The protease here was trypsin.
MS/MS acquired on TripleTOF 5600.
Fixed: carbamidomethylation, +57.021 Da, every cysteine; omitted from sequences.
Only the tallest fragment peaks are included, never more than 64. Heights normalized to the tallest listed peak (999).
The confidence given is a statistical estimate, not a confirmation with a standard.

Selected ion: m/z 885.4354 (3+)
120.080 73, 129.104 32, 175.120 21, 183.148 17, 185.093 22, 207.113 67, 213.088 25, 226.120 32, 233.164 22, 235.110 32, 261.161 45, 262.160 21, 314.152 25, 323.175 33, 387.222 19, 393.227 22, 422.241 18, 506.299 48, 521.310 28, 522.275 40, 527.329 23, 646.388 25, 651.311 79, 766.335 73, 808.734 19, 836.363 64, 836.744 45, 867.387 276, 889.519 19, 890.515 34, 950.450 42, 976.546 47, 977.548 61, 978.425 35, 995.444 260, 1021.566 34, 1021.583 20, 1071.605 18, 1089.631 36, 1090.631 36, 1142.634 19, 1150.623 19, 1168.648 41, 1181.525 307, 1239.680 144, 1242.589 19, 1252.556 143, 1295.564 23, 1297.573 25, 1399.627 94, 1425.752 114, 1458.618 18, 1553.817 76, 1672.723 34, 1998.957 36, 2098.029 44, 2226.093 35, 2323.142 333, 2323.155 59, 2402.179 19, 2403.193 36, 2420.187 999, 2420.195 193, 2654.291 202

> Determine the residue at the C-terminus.
R, that is, arginine.

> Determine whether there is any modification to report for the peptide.
No.

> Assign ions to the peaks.
y1 +R at 175.120 | y3 +FA at 393.227 | y4 +E at 522.275 | y5 +E at 651.311 | y6 +D at 766.335 | y7 +T at 867.387 | y8 +Q at 995.444 | y9 +W at 1181.525 | y10 +A at 1252.556 | y11 +F at 1399.627 | y15 2+ at 950.450 | y16 +V at 1998.957 | y17 +V at 2098.029 | y18 +Q at 2226.093 | y19 +P at 2323.142 | y20 +P at 2420.187 | b2 +FS at 235.110 | y8-NH3 at 978.425 | y20-H2O at 2402.179 | y20-NH3 at 2403.193 | b3-H2O at 314.152 | a2 at 207.113 | p at 2654.291 | internal SP at 185.093 | internal PQ at 226.120 | internal PPQ at 323.175 | internal PPQV at 422.241 | internal PPQVV at 521.310 | Imm-F at 120.080

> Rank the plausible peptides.
* FSPPQVVKEDKFAWQTDEEFAR [very strong]

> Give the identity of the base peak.
m/z: 2420.187 | Ion: y20 | Description: the last 20 residues (PPQVVKEDKFAWQTDEEFAR), charge 1+

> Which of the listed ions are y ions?
y1, y3, y4, y5, y6, y7, y8, y9, y10, y11, y15, y16, y17, y18, y19 and y20.

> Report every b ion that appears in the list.
b2.

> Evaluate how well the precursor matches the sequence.
m/z (calc) = 885.4344; error = +1.2 ppm.